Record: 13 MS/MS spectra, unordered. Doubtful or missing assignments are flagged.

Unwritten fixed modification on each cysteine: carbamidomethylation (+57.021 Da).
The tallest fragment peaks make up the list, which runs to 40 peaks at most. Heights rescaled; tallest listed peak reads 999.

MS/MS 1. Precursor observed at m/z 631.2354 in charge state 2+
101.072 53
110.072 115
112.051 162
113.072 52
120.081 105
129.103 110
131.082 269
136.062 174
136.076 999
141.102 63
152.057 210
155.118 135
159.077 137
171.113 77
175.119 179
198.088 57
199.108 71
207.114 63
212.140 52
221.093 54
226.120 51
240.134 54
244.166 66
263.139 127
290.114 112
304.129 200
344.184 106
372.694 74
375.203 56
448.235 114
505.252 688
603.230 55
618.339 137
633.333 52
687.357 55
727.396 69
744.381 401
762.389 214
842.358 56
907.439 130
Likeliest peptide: S[Phospho]AYGSIGGFS[Phospho]R, favoured; else SAYGS[Phospho]IGGFS[Phospho]R, outside chance; else SAY[Phospho]GSIGGFS[Phospho]R, outside chance
The peaks do not settle the modification site.
Protein match: Btz domain-containing protein (NCU04270, Q7RVU7) | Location: 385-395
Labelled peaks for the leading candidate: 136.076 (imm. Y); 505.252 (y5-H3PO4); 762.389 (y8-H3PO4); 304.129 (b3-H3PO4); 175.119 (y1); 618.339 (y6-H3PO4); 448.235 (y4-H3PO4); 120.081 (imm. F); 171.113 (IG internal); 842.358 (y8-H2O); 375.203 (IGGF internal); 603.230 (y5); 221.093 (YG internal)

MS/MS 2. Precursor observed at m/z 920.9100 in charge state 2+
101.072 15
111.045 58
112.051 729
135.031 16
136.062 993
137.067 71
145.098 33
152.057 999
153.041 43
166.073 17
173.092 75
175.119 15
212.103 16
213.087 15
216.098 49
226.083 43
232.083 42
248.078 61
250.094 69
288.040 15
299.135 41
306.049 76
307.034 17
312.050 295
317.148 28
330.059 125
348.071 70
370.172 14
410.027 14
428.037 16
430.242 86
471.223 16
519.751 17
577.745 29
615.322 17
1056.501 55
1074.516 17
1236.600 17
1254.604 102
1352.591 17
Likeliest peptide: TASQTPTPSTS[Phospho]SGGAPASR, outside chance; else TASQTPTPSTSS[Phospho]GGAPASR, outside chance; else TASQTPTPS[Phospho]TSSGGAPASR, outside chance; else TASQTPT[Phospho]PSTSSGGAPASR, outside chance
The peaks do not settle the modification site.
Labelled peaks for the leading candidate: 1254.604 (y14-H3PO4); 430.242 (y4); 173.092 (b2); 1056.501 (y12-H3PO4); 145.098 (a2); 577.745 (y12 2+); 615.322 (y7); 1352.591 (y14); 471.223 (b5-H2O); 175.119 (y1); 101.072 (imm. Q); 370.172 (b4-H2O)

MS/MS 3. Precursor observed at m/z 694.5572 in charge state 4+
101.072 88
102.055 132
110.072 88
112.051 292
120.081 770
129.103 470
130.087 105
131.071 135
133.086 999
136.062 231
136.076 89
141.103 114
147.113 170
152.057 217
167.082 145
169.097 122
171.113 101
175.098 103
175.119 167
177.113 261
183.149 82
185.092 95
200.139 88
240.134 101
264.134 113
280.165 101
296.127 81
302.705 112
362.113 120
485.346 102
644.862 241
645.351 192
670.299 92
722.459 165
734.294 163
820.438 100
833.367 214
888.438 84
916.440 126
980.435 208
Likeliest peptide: MM[Oxidation]SRPDVFPPS[Phospho]PESAETPAS[Phospho]PLKK, uncertain; else M[Oxidation]MSRPDVFPPS[Phospho]PESAETPAS[Phospho]PLKK, outside chance; else M[Oxidation]MSRPDVFPPSPESAET[Phospho]PAS[Phospho]PLKK, outside chance; else M[Oxidation]MSRPDVFPPSPES[Phospho]AETPAS[Phospho]PLKK, outside chance
The peaks do not settle the modification site.
Protein match: Zinc finger C2H2 LYAR-type domain-containing protein (NCU03274, V5IR20) | Location: 234-257
Labelled peaks for the leading candidate: 120.081 (imm. F); 129.103 (y1-H2O); 833.367 (b7); 980.435 (b8); 147.113 (y1); 722.459 (y7-H3PO4); 734.294 (b6); 102.055 (imm. E); 916.440 (b8-CH4SO); 362.113 (PPS[Phospho] internal); 130.087 (y1-NH3); 485.346 (y4); 820.438 (y7); 670.299 (b6-CH4SO)

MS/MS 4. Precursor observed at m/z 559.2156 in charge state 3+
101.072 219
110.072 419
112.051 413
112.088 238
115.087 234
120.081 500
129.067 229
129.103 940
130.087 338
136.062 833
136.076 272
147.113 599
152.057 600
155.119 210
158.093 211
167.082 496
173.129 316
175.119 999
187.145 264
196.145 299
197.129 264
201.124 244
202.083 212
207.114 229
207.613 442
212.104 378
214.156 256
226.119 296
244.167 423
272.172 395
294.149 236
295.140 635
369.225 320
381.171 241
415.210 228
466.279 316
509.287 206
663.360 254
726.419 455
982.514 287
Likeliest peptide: LSSFAS[Phospho]DDS[Phospho]AAAVM[Oxidation]K, outside chance; else LSS[Phospho]FASDDS[Phospho]AAAVM[Oxidation]K, outside chance; else LSS[Phospho]FAS[Phospho]DDSAAAVM[Oxidation]K, outside chance
The peaks do not settle the modification site.
Labelled peaks for the leading candidate: 129.103 (y1-H2O); 147.113 (y1); 120.081 (imm. F); 130.087 (y1-NH3); 173.129 (a2); 201.124 (b2); 294.149 (y2)

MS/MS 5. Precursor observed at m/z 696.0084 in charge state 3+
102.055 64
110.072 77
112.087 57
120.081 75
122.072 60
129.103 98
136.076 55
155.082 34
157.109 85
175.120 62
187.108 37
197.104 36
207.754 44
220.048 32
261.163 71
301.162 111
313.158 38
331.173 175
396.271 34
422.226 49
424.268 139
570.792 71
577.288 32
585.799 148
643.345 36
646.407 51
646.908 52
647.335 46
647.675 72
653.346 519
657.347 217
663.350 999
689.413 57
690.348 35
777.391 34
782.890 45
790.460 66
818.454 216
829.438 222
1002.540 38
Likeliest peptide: RGPLPPAEPTEQIRDSS[Phospho]R, uncertain; else RGPLPPAEPTEQIRDS[Phospho]SR, uncertain
The peaks do not settle the modification site.
Protein match: Translation initiation factor 4B (NCU00457, Q7RXY7) | Location: 220-237
Labelled peaks for the leading candidate: 663.350 (prec-H3PO4 3+); 829.438 (b15 2+); 818.454 (b8); 331.173 (y3-H3PO4); 585.799 (y10-H3PO4 2+); 424.268 (b4); 157.109 (y1-H2O); 261.163 (b5 2+); 790.460 (a8); 102.055 (imm. E); 175.120 (y1); 689.413 (b7); 112.087 (imm. R-NH3); 422.226 (y7-H3PO4 2+); 782.890 (y14-H3PO4 2+); 197.104 (b2-NH3); 155.082 (GP internal); 396.271 (a4)

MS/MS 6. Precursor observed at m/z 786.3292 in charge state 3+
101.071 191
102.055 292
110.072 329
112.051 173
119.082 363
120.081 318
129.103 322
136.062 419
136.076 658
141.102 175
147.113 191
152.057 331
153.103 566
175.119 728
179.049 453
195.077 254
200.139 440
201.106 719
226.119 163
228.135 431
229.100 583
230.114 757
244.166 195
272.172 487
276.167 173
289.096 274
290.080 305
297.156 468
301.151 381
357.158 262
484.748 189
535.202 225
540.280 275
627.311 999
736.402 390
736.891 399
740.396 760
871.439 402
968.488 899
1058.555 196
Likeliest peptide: TQAYNGEVS[Phospho]DDEPMLSTYTR, favoured; else TQAY[Phospho]NGEVSDDEPMLSTYTR, outside chance
The peaks do not settle the modification site.
Protein match: MIT domain-containing protein (NCU05926, Q7S0P7) | Location: 494-513
Labelled peaks for the leading candidate: 627.311 (y5); 968.488 (y8); 740.396 (y6); 230.114 (b2); 175.119 (y1); 136.076 (imm. Y); 871.439 (y7); 301.151 (b3); 102.055 (imm. E); 540.280 (y4); 101.071 (imm. Q); 484.748 (y8 2+); 276.167 (y2)

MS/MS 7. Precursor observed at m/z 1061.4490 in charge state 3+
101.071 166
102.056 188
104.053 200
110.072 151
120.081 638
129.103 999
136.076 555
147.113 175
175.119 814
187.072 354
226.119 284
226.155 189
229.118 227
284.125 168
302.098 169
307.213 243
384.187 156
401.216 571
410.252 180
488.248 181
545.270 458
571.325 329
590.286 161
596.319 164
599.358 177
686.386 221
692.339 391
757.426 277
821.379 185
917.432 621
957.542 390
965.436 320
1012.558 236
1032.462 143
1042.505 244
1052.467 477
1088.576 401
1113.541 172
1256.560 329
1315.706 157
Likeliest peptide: RALS[Phospho]GESMLDAVEGEDGEGFSGSEFGSPER, favoured; else RALSGES[Phospho]MLDAVEGEDGEGFSGSEFGSPER, outside chance
The peaks do not settle the modification site.
Protein match: LAlv9 family protein (NCU07023, V5IMN4) | Location: 722-751
Labelled peaks for the leading candidate: 175.119 (y1); 120.081 (imm. F); 401.216 (y3); 1052.467 (y10); 545.270 (y5); 692.339 (y6); 187.072 (GE internal); 1256.560 (y12); 965.436 (y9); 1042.505 (b10-H3PO4); 229.118 (LD internal); 104.053 (imm. M); 102.056 (imm. E); 821.379 (y7); 488.248 (y4); 410.252 (b4-H3PO4); 1113.541 (b11-H3PO4); 302.098 (GED internal); 596.319 (b6-H3PO4); 384.187 (y3-NH3)

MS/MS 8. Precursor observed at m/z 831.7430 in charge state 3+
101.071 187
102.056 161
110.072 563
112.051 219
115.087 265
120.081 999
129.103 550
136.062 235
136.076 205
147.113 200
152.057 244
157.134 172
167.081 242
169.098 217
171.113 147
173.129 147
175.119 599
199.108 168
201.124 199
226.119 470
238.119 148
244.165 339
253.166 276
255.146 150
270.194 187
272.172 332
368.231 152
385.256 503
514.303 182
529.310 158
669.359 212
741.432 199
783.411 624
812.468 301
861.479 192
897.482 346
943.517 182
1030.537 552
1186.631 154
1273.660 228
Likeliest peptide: LRPTSGTTT[Phospho]PQSGVSMANLEPLR, uncertain; else LRPTS[Phospho]GTTTPQSGVSMANLEPLR, outside chance; else LRPTSGTT[Phospho]TPQSGVSMANLEPLR, outside chance; else LRPTSGT[Phospho]TTPQSGVSMANLEPLR, outside chance
The peaks do not settle the modification site.
Protein match: Uncharacterized protein (NCU06853, Q1K8K2) | Location: 568-590
Labelled peaks for the leading candidate: 175.119 (y1); 1030.537 (y9); 385.256 (y3); 897.482 (b9-H3PO4); 812.468 (y7); 253.166 (b2-NH3); 1273.660 (y12); 741.432 (y6); 101.071 (imm. Q); 270.194 (b2); 514.303 (y4); 943.517 (y8); 102.056 (imm. E); 1186.631 (y11); 368.231 (y3-NH3)

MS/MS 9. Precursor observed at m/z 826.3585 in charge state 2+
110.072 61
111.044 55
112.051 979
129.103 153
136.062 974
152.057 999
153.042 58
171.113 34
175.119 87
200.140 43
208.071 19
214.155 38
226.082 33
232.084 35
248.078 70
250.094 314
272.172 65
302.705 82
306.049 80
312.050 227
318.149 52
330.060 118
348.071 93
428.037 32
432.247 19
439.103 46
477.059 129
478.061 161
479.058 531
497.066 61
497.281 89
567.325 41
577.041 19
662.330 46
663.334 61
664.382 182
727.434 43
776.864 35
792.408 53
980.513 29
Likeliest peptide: S[Phospho]MSASQTSQPPPTPR, uncertain; else SMSAS[Phospho]QTSQPPPTPR, outside chance; else SMS[Phospho]ASQTSQPPPTPR, outside chance
The peaks do not settle the modification site.
Protein match: Zn(2)-C6 fungal-type domain-containing protein (NCU09214, Q7S3A2) | Location: 62-76
Labelled peaks for the leading candidate: 664.382 (y6); 175.119 (y1); 272.172 (y2); 439.103 (b4-H2O); 567.325 (y5); 980.513 (y9)

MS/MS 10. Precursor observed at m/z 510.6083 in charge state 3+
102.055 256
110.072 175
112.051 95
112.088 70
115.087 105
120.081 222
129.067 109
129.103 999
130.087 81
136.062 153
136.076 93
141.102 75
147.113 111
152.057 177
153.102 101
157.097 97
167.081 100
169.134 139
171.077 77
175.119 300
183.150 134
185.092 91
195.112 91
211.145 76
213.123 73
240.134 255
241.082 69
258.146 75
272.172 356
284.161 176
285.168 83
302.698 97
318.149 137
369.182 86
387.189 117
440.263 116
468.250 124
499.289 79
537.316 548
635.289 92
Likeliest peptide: SPSKVPLSVPVS[Phospho]PR, probable
Modified residues: phosphorylation on S12 | Formula: C65H113N18O22P | Bond coverage: 5 of 13 | Protein match: Kinesin (NCU00927, Q7SFC0) | Location: 1072-1085 | Residues the ladder does not order: S1-P2, S3-V5, P6-V9, P10-S12
Labelled peaks: 537.316 (y5-H3PO4); 272.172 (y2); 175.119 (y1); 284.161 (SVP internal); 318.149 (y5 2+); 440.263 (y4-H3PO4); 167.081 (b2-H2O); 157.097 (a2); 635.289 (y5); 185.092 (b2); 499.289 (b5); 112.088 (imm. R-NH3)

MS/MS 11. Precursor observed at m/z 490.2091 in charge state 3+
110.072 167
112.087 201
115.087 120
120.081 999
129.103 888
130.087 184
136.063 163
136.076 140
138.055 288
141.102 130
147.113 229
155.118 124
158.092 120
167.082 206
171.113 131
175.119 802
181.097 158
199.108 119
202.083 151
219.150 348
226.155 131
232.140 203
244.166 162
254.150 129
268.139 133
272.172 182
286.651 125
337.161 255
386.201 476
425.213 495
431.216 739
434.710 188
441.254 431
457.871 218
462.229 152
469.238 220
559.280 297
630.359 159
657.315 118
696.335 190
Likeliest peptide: VFNSSGT[Phospho]PDAHEK, outside chance; else VFNS[Phospho]SGTPDAHEK, outside chance; else VFNSS[Phospho]GTPDAHEK, outside chance
The peaks do not settle the modification site.
Labelled peaks for the leading candidate: 120.081 (imm. F); 129.103 (y1-H2O); 219.150 (a2); 147.113 (y1); 696.335 (y6); 130.087 (y1-NH3); 110.072 (imm. H)

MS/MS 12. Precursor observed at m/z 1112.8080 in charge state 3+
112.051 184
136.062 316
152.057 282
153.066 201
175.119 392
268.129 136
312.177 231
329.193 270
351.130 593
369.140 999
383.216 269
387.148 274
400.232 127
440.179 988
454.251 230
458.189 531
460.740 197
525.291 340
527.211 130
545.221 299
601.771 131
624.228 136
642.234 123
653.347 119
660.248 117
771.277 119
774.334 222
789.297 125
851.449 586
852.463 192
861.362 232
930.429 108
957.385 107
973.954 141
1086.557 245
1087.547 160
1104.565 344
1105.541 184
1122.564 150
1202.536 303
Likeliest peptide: [Gln->pyro-Glu]-QSSTASDESVEAVSPTSSAGGTDPSS[Phospho]PTQAAAHR, probable
Modified residues: cyclisation to pyroglutamate on the N-terminus and phosphorylation on S26 | Formula: C130H207N40O61P | Bond coverage: 13 of 33 | Protein match: Uncharacterized protein (NCU01283, V5IMD1) | Location: 1292-1325 | Residues the ladder does not order: Q1-T4, S9-D23, P24-S26, P27-T28
Labelled peaks: 369.140 (b4-H2O); 440.179 (b5-H2O); 851.449 (y8); 458.189 (b5); 175.119 (y1); 1104.565 (y11-H3PO4); 525.291 (y5); 1202.536 (y11); 545.221 (b6); 387.148 (b4); 383.216 (y3); 312.177 (y2); 454.251 (y4); 460.740 (y9-H3PO4 2+); 601.771 (y11 2+); 527.211 (b6-H2O); 789.297 (b8); 642.234 (b7-H2O); 771.277 (b8-H2O); 653.347 (y6); 660.248 (b7); 957.385 (b10-H2O)

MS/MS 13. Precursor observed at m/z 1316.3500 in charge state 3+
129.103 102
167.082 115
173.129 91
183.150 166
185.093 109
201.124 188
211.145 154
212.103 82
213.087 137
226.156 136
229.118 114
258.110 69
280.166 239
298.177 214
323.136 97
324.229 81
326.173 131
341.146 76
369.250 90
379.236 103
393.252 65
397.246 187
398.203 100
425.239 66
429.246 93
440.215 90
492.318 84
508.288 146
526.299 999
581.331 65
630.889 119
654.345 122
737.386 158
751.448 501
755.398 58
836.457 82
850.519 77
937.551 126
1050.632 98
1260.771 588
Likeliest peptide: SLTPSINEEQETPDIVPS[Phospho]IVEQTVPILSVPKPPGQK, outside chance; else SLTPSINEEQET[Phospho]PDIVPSIVEQTVPILSVPKPPGQK, outside chance; else SLTPSINEEQETPDIVPSIVEQT[Phospho]VPILSVPKPPGQK, outside chance; else SLT[Phospho]PSINEEQETPDIVPSIVEQTVPILSVPKPPGQK, outside chance
The peaks do not settle the modification site.
Labelled peaks for the leading candidate: 526.299 (y5); 1260.771 (y12); 751.448 (y7); 280.166 (PSI-H2O internal); 298.177 (PSI internal); 201.124 (b2); 397.246 (LSVP internal); 183.150 (PI-CO internal); 211.145 (PI internal); 213.087 (PD internal); 226.156 (PK internal); 326.173 (PDI internal); 937.551 (y9); 630.889 (y12 2+); 167.082 (PS-H2O internal); 229.118 (DI internal); 185.093 (PS internal); 129.103 (y1-H2O); 1050.632 (y10); 429.246 (y4); 173.129 (a2); 324.229 (PIL internal); 850.519 (y8); 258.110 (EQ internal); 425.239 (PDIV internal); 581.331 (b6-H2O)

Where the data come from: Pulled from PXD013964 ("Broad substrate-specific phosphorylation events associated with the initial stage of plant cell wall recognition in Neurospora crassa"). The sample was sourced from Neurospora crassa. The protease used was trypsin. For these measurements the instrument was Q Exactive.